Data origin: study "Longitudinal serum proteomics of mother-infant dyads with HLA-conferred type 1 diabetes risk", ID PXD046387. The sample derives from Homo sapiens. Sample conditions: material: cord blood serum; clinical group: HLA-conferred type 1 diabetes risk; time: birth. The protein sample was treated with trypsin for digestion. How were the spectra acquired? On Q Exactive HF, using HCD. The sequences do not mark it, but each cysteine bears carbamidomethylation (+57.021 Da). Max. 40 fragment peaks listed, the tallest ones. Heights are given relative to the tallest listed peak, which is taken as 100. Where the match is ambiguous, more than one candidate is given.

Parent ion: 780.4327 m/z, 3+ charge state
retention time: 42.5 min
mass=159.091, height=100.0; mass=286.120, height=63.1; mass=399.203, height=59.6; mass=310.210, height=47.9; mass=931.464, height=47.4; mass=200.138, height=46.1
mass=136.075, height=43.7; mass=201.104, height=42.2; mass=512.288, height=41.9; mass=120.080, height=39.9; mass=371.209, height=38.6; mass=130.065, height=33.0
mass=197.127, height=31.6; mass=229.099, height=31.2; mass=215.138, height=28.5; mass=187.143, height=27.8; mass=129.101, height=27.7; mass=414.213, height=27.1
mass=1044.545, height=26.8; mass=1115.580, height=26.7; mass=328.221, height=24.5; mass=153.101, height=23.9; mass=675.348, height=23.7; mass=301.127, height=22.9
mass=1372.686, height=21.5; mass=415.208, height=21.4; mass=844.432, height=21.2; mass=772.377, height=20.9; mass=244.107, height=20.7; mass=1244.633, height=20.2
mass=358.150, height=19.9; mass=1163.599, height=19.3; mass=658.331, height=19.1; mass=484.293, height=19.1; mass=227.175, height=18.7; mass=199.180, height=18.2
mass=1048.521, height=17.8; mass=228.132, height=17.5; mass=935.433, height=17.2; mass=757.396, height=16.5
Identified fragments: 129.101 y1-18; 159.091 imm. W; 187.143 a2; 197.127 b2-18; 215.138 b2; 310.210 b3-18; 328.221 b3; 414.213 int. INW; 415.208 y3; 757.396 y7; 844.432 y8; 931.464 y9; 1044.545 y10; 1115.580 y11; 1244.633 y12; 1372.686 y13
Best hit: ITLIINWLQEALSSASLAHMK 0.99
Molecular formula: C106H175N27O30S; Monoisotopic mass: 2338.2719 Da; Error: +1.9 ppm; Share of listed intensity explained: 42%; Bonds covered: 10 of 20; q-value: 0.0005; Taxon: Homo sapiens; Stretches of unproven order: I1-T2, I4-L8, A15-A18, H19-K21